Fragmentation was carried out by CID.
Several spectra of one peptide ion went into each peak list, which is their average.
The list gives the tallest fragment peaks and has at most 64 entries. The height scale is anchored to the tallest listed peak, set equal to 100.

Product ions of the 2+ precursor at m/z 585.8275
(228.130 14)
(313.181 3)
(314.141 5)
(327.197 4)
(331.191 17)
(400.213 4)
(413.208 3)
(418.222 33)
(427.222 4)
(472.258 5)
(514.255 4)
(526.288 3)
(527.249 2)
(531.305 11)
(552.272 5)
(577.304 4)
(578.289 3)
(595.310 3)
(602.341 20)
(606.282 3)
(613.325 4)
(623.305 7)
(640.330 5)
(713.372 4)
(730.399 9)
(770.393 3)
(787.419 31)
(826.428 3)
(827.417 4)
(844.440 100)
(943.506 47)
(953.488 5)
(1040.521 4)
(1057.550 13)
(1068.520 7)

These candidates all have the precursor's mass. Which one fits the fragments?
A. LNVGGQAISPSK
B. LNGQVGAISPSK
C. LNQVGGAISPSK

The answer is A.

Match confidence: very high, 99%
Fragment ions:
- y9, 844.440
- y10, 943.506
- y4, 418.222
- y8, 787.419
- y6, 602.341
- y3, 331.191
- b2, 228.130
- y11, 1057.550
- y5, 531.305
- y7, 730.399
- b7-NH3, 623.305
- b7, 640.330
- b6-NH3, 552.272
- y10²⁺, 472.258
- int GGQA, 314.141
- y4-H2O, 400.213
- p-NH3²⁺, 577.304
- y9-NH3, 827.417
- y11-NH3, 1040.521
- y7-NH3, 713.372
- b3, 327.197
- y3-H2O, 313.181
- y8-NH3, 770.393
- y9-H2O, 826.428